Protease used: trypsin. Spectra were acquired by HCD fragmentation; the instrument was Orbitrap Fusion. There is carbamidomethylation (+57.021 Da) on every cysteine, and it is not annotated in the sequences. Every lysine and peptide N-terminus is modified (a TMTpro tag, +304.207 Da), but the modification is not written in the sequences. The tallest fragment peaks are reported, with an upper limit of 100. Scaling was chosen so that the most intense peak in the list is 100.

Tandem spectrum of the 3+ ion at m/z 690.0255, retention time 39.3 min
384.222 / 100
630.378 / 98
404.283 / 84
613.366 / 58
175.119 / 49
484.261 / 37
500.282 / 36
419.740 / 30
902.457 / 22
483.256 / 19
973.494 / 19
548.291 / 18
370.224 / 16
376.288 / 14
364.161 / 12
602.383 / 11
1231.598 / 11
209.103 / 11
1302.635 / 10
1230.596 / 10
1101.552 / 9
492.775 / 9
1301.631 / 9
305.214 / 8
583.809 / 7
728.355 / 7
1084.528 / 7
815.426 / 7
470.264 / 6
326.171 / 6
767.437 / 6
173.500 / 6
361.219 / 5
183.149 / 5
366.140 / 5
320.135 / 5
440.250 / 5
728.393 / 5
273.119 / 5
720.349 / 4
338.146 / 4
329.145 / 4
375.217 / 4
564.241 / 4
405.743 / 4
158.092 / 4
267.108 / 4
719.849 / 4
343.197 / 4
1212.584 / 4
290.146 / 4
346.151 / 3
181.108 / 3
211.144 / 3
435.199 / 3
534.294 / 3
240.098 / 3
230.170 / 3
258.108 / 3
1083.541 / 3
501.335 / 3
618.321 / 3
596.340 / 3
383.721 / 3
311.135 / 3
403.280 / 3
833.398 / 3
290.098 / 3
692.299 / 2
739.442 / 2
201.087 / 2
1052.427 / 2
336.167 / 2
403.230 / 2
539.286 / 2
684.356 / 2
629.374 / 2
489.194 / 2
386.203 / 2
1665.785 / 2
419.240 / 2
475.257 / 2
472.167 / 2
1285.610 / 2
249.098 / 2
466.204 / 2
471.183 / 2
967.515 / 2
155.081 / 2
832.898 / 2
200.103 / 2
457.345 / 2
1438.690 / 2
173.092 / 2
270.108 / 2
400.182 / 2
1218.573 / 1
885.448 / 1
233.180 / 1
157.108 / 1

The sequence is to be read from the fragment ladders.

The precursor at m/z 690.0255, charge 3+, has a neutral mass of 2067.055 Da.

y series read C-terminus first; origin at water plus a proton (19.018):
y1 175.119: +156.101 = R
y2 290.146: +115.027 = D
y3 403.230: +113.084 = L/I
y4 500.282: +97.052 = P
y5 613.366: +113.084 = L/I
y6 728.393: +115.027 = D
y7 815.426: +87.033 = S
y8 902.457: +87.031 = S
y9 973.494: +71.037 = A
y10 1101.552: +128.058 = Q
y11 1230.596: +129.044 = E
y12 1301.631: +71.035 = A
y13 1438.690: +137.059 = H
Taking the last y ion from MH+ leaves 629.37 = unidentified residues

The b ladder begins at 1.007 (a proton) and is read from the N-terminus:
b1 404.283: +403.276 = V with the terminal +304.21
b2 501.335: +97.052 = P
b3 630.378: +129.043 = E
b4 767.437: +137.059 = H
b6 967.515: +200.078 = maybe A + E; order not shown

Answer: the peptide is VPEHAEQASSDIPLDR, with calculated mass 2067.056 Da. The masses do not tell L from I, so that choice is not read from the ladders.

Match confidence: almost certain, 99%
Peak annotations:
mz,ion
157.108,y1-H2O
158.092,y1-NH3
173.092,internal AE-CO
175.119,y1
181.108,internal HA-CO
183.149,internal IP-CO
200.103,internal QA
201.087,internal AE
209.103,internal HA
211.144,internal IP
240.098,internal EQ-H2O
249.098,internal EH-H2O
258.108,internal EQ
267.108,internal EH
273.119,y2-NH3
290.098,internal SSD
290.146,y2
305.214,tag ion
311.135,internal AEQ-H2O
320.135,internal EHA-H2O
326.171,internal DIP
329.145,internal AEQ
338.146,internal EHA
346.151,internal PEH-H2O
364.161,internal PEH
375.217,b4-H2O 2+
376.288,a1
384.222,b4 2+
386.203,y3-NH3
400.182,internal AEQA
403.230,y3
404.283,b1
419.740,b5 2+
435.199,internal PEHA
466.204,internal HAEQ
475.257,b6-H2O 2+
483.256,y4-NH3
484.261,b6 2+
500.282,y4
501.335,b2
539.286,b7-H2O 2+
548.291,b7 2+
564.241,internal PEHAE
583.809,b8 2+
596.340,y5-NH3
602.383,a3
613.366,y5
618.321,b9-H2O 2+
630.378,b3
684.356,prec-NH3 3+
692.299,internal PEHAEQ
719.849,y13 2+
720.349,y13 2+ isotope
728.355,b11 2+
728.393,y6
739.442,a4
767.437,b4
815.426,y7
832.898,y15 2+
833.398,y15 2+ isotope
902.457,y8
967.515,b6
973.494,y9
1083.541,y10-H2O
1084.528,y10-NH3
1101.552,y10
1212.584,y11-H2O
1230.596,y11
1231.598,y11 isotope
1301.631,y12
1302.635,y12 isotope
1438.690,y13